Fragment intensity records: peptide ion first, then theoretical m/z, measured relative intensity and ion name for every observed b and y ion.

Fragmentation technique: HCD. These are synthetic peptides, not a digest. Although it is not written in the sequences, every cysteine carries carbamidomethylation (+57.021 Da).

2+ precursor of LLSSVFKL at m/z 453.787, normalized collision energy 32
132.102 9 y1
227.175 42 b2
260.197 58 y2
314.207 3 b3
388.239 4 b7++
407.265 44 y3
506.334 9 y4
593.366 13 y5
680.398 100 y6
775.471 7 b7
793.482 27 y7

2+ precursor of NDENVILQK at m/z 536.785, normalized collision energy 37
147.113 45 y1
230.077 67 b2
275.171 50 y2
359.120 41 b3
388.255 100 y3
473.163 13 b4
501.340 70 y4
572.231 14 b5
600.408 23 y5
685.315 2 b6
714.451 30 y6
843.493 16 y7
958.520 7 y8

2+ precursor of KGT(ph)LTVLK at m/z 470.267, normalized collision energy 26
147.113 100 y1
186.124 36 b2
260.197 46 y2
359.265 10 y3
367.138 12 b3
460.313 12 y4
573.397 37 y5
581.269 8 b5
680.338 47 b6
793.422 44 b7
811.432 25 y7

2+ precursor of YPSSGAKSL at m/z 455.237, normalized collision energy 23
132.102 5 y1
219.134 11 y2
261.123 19 b2
325.179 2 y7++
347.229 2 y3
348.155 4 b3
373.706 100 y8++
389.690 5 b8++
435.187 2 b4
475.287 6 y5
562.320 8 y6
563.246 2 b6
649.352 38 y7
691.341 8 b7
746.404 17 y8
778.373 2 b8

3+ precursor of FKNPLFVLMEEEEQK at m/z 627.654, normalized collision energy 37
147.113 25 y1
275.171 33 y2
276.171 6 b2
390.214 26 b3
404.214 22 y3
533.257 35 y4
600.350 42 b5
662.299 52 y5
747.419 100 b6
791.342 99 y6
846.487 88 b7
922.382 92 y7
959.571 25 b8
1035.466 39 y8
1134.535 4 y9

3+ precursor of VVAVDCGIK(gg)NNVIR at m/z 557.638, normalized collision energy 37
175.119 56 y1
199.144 51 b2
270.181 15 b3
288.203 27 y2
387.271 11 y3
429.251 6 y6++
484.277 6 b5
485.793 4 y7++
501.314 22 y4
514.304 3 y8++
585.800 7 b10++
594.319 13 y9++
615.357 73 y5
651.833 5 y10++
701.367 4 y11++
857.495 100 y6
970.579 24 y7
1027.601 67 y8
1187.631 27 y9
1302.658 40 y10

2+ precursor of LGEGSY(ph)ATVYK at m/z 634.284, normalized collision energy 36
147.113 80 y1
171.113 50 b2
300.155 10 b3
310.176 100 y2
357.177 3 b4
409.245 29 y3
456.199 14 y7++
484.710 12 y8++
510.292 30 y4
581.329 29 y5
824.359 25 y6
911.391 21 y7
968.412 42 y8
1154.477 24 y10